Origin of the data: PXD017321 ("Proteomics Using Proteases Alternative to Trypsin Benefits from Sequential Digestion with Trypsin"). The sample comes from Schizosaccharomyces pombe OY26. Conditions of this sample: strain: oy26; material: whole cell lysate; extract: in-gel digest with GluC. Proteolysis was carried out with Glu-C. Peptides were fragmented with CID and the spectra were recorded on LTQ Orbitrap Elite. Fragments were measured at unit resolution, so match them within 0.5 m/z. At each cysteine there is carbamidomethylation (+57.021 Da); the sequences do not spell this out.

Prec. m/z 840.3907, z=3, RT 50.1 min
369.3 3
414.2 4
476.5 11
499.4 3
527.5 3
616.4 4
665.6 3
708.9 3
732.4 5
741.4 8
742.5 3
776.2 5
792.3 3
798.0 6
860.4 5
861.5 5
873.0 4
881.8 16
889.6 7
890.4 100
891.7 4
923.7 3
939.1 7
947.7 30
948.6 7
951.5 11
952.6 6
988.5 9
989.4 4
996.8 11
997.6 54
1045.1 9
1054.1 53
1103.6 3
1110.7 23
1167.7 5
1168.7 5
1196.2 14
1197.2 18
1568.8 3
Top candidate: KGDIIVDGGNSHYPDTTRRCEE
Confidence: fairly high
Runners-up: none close
Elemental formula: C103H163N33O39S | Error: -0.2 ppm | Explained intensity: 49% | Protein: 6-phosphogluconate dehydrogenase, decarboxylating (SPBC660.16, P78812) | Residues: 97-118 | Order taken from the database: D3-I4, G9-D15, T16-E22
What each peak is:
369.3 3 unknown
414.2 4 b4
476.5 11 y7++ or b10-H2O++
499.4 3 a5
527.5 3 b5
616.4 4 unknown
665.6 3 unknown
708.9 3 unknown
732.4 5 unknown
741.4 8 b7
742.5 3 b7 isotope
776.2 5 unknown
792.3 3 unknown
798.0 6 y21+++
860.4 5 unknown
861.5 5 y14++
873.0 4 unknown
881.8 16 y15-NH3++
889.6 7 unknown
890.4 100 y15++
891.7 4 unknown
923.7 3 unknown
939.1 7 unknown
947.7 30 y16++
948.6 7 unknown
951.5 11 y7
952.6 6 unknown
988.5 9 unknown
989.4 4 unknown
996.8 11 y17++
997.6 54 unknown
1045.1 9 unknown
1054.1 53 unknown
1103.6 3 unknown
1110.7 23 unknown
1167.7 5 y20++
1168.7 5 unknown
1196.2 14 y21++
1197.2 18 unknown
1568.8 3 b15